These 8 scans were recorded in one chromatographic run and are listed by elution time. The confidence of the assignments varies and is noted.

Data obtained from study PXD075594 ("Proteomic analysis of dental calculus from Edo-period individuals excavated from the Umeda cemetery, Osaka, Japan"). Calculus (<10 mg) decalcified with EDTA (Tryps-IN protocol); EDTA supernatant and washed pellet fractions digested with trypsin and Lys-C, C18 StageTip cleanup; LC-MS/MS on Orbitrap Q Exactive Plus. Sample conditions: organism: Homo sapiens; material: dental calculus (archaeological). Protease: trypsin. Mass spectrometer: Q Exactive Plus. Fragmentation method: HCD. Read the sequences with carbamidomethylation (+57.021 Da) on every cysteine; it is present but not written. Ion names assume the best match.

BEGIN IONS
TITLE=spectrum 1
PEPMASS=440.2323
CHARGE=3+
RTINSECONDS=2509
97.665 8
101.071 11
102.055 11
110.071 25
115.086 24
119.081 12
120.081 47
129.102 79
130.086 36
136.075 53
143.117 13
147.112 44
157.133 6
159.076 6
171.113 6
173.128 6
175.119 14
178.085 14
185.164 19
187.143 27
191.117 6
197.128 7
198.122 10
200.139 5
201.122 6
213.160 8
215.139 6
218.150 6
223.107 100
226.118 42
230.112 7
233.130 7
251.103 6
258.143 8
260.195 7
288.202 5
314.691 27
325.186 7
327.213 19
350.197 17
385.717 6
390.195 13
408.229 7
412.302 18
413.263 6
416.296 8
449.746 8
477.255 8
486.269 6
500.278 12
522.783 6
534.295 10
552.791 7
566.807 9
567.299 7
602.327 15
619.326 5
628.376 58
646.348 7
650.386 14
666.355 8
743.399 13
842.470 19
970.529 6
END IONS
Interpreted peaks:
147.112,y1
628.376,y5
314.691,y5^2
743.399,y6
842.470,y7
970.529,y8
534.295,y9^2
251.103,b2
129.102,y1-18
130.086,y1-17
477.255,y8-17^2
223.107,a2
325.186,int. PQV
101.071,immonium Q
102.055,immonium E
136.075,immonium Y
Best match: SYPQVDPERVK selected as M+1, probability 0.99
Intensity explained: 47%
Neutral mass: 1317.675 Da (M+1 peak)
Order taken from the database: S1-Y2, P7-V10

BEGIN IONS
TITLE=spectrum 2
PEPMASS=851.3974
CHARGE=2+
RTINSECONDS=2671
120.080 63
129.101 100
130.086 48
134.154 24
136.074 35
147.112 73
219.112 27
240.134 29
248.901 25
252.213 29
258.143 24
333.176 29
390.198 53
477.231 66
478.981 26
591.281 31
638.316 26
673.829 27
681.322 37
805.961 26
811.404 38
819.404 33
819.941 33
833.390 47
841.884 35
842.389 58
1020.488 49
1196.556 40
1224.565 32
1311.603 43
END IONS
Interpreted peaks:
147.112,y1
333.176,y3
390.198,y4
477.231,y5
681.322,y7
219.112,b2
591.281,b5
1020.488,b9
1224.565,b11
1311.603,b12
129.101,y1-18
130.086,y1-17
258.143,y2-18
841.884,precursor-18^2
842.389,precursor-17^2
120.080,immonium F
Best match: AFSERSVNEGFSGGEK selected as M+1, probability 0.90
Intensity explained: 64%
Neutral mass: 1700.780 Da (M+1 peak)
Order taken from the database: A1-F2, S3-R5, S6-E9, G10-F11, G14-E15

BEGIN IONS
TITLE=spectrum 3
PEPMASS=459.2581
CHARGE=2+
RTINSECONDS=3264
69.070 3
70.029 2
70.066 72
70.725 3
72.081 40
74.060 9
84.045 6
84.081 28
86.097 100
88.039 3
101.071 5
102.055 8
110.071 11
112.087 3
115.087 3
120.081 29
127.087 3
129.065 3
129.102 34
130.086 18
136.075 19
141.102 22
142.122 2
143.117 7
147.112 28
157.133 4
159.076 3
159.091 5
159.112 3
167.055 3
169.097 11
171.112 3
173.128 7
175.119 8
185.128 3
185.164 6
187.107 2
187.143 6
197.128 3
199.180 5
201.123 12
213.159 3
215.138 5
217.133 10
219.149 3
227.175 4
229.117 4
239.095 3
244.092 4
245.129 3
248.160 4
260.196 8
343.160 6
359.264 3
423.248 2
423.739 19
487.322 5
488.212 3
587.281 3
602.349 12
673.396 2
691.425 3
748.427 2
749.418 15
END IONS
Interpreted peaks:
147.112,y1
260.196,y2
359.264,y3
487.322,y4
602.349,y5
749.418,y6
423.739,y7^2
169.097,b2
129.102,y1-18
130.086,y1-17
141.102,a2
185.164,int. VI-28
213.159,int. VI
217.133,int. PF-28
244.092,int. N[Deamidated]Q
245.129,int. PF
343.160,int. N[Deamidated]QV
488.212,int. PFN[Deamidated]Q
587.281,int. PFN[Deamidated]QV
70.066,immonium P
72.081,immonium V
84.045,immonium Q-17
84.081,immonium K-17
86.097,immonium L/I
101.071,immonium Q
120.081,immonium F
Best match: APFN[Deamidated]QVIK, probability 0.98
Error: -0.2 ppm
Intensity explained: 73%
Neutral mass: 916.502 Da
Order taken from the database: none

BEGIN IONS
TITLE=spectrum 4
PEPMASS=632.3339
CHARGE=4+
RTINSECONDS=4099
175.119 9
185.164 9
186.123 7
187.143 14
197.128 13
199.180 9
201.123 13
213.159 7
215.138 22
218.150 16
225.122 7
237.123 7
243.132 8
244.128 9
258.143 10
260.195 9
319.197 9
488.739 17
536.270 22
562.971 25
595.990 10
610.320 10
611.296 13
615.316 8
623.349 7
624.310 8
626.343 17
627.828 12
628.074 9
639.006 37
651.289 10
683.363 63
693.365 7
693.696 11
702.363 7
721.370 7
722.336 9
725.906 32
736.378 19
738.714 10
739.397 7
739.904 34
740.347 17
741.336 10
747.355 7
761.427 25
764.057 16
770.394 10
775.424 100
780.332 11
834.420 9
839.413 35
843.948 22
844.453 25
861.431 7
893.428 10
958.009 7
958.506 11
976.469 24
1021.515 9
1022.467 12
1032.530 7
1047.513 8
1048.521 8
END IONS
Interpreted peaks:
218.150,y2
319.197,y3
611.296,y5
740.347,y6
839.413,y7
976.469,y8
488.739,y8^2
1047.513,y9
626.343,b11^2
683.363,b12^2
739.904,b13^2
775.424,b14^2
843.948,b15^2
562.971,b15^3
595.990,b16^3
958.009,b17^2
639.006,b17^3
693.365,b18^3
736.378,b19^3
201.123,y2-17
722.336,y6-18
627.828,precursor-17^4
187.143,int. IT-28
197.128,int. IT-18
215.138,int. IT
628.074,precursor-17^4 13C
693.696,b18^3 13C
844.453,b15^2 13C
958.506,b17^2 13C
1048.521,y9 13C
Best match: APEERQRGITINIAHVEYETAK selected as M+1, probability 0.90
Intensity explained: 64%
Neutral mass: 2525.306 Da (M+1 peak)
Order taken from the database: A1-I11, A21-K22

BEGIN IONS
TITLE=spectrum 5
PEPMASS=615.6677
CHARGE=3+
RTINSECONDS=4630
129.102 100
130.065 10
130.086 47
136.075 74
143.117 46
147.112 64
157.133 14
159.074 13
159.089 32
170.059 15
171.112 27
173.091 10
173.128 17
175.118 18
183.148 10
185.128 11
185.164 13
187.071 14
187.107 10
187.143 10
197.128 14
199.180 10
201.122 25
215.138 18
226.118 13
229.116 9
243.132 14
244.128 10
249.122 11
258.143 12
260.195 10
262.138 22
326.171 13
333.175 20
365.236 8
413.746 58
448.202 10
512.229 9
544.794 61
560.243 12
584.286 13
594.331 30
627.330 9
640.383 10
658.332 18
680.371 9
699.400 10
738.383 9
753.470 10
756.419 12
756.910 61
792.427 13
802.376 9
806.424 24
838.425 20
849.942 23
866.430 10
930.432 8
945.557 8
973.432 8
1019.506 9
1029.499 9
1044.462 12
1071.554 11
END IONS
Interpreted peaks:
147.112,y1
262.138,y2
333.175,y3
448.202,y4
658.332,y6
1019.506,y9
413.746,b7^2
544.794,b9^2
594.331,b10^2
699.400,b12^2
756.910,b13^2
792.427,b14^2
849.942,b15^2
129.102,y1-18
130.086,y1-17
244.128,y2-18
1071.554,b9-17
326.171,int. PLD
Best match: RVLVRSDFN[Deamidated]VPLDADK, probability 0.40
Neutral mass: 1843.981 Da

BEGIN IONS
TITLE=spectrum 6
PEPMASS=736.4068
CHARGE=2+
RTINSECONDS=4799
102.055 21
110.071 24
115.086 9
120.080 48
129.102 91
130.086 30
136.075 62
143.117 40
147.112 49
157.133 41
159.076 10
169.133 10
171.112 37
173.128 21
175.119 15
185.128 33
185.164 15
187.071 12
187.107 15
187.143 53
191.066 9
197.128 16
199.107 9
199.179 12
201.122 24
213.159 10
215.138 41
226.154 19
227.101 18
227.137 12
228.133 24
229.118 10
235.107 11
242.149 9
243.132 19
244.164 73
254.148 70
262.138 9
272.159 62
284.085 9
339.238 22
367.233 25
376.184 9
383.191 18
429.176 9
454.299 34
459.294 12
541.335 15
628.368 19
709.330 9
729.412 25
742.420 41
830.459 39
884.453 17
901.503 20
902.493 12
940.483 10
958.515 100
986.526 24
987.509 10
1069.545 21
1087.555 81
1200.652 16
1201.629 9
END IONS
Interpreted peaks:
147.112,y1
244.164,y2
454.299,y4
541.335,y5
628.368,y6
729.412,y7
830.459,y8
901.503,y9
958.515,y10
1087.555,y11
1200.652,y12
171.112,b2
272.159,b3
129.102,y1-18
130.086,y1-17
226.154,y2-18
227.137,y2-17
339.238,y3-18
1069.545,y11-18
254.148,b3-18
367.233,b4-18
143.117,a2
159.076,int. EG-28
187.071,int. EG
187.143,int. LT-28
197.128,int. LT-18
215.138,int. LT
243.132,int. IE
102.055,immonium E
Best match: GLTIEGATTSSPLPK, probability 0.99
Error: +4.1 ppm
Intensity explained: 63%
Neutral mass: 1470.799 Da
Order taken from the database: G1-L2, P12-L13

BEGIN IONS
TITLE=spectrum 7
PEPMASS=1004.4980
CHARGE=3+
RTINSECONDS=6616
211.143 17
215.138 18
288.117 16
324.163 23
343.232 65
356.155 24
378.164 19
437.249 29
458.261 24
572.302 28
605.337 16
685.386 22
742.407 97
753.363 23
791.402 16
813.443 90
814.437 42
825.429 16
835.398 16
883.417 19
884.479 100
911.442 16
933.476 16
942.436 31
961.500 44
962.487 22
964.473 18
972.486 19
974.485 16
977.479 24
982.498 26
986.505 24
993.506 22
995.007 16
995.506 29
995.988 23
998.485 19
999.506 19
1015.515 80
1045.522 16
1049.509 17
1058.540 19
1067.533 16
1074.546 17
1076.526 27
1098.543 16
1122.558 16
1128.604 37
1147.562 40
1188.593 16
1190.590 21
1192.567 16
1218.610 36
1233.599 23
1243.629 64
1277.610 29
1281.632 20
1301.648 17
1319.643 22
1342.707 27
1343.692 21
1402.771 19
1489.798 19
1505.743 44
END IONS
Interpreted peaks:
343.232,y3
458.261,y4
572.302,y5
685.386,y6
742.407,y7
813.443,y8
884.479,y9
1015.515,y10
1128.604,y11
1243.629,y12
1342.707,y13
324.163,b3
437.249,b4
605.337,b6
791.402,b8
961.500,b10
1076.526,b11
1147.562,b12
1218.610,b13
1319.643,b14
753.363,b16^2
998.485,b20^2
1301.648,b14-18
1505.743,precursor^2
211.143,int. LP
288.117,int. TGE
378.164,int. YVD
Best match: VSHLPAGEGLN[Deamidated]AATGEYVDLMAAGINDPVK selected as M+1, probability 0.90
Intensity explained: 58%
Neutral mass: 3010.472 Da (M+1 peak)
Order taken from the database: V1-H3, P5-A6, G7-E8, G9-L10, G15-E16, P28-K30

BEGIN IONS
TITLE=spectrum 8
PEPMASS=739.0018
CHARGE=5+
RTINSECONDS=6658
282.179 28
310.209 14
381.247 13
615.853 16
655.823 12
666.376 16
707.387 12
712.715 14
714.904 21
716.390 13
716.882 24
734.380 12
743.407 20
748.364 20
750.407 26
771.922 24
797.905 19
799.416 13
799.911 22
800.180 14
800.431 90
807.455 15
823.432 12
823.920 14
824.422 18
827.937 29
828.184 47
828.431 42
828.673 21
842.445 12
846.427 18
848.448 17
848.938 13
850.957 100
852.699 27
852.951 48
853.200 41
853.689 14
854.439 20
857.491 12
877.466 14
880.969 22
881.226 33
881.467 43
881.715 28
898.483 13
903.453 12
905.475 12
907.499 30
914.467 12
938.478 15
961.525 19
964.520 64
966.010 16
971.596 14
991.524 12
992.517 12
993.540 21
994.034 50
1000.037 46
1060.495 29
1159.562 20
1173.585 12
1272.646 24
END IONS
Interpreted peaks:
615.853,y12^2
666.376,y13^2
714.904,y14^2
743.407,y15^2
771.922,y16^2
800.431,y17^2
850.957,y18^2
907.499,y19^2
964.520,y20^2
1000.037,y21^2
712.715,y22^3
750.407,y23^3
282.179,b3
381.247,b4
881.467,b16^2
938.478,b17^2
842.445,y18-17^2
991.524,y21-17^2
310.209,int. PLV
Best match: APLVLIDRDGQFDIHANLTGGGPTGQAGAFRLAIAR selected as M+2, probability 0.90
Intensity explained: 39%
Neutral mass: 3689.973 Da (M+2 peak)
Order taken from the database: A1-L3, L5-D13, G25-R36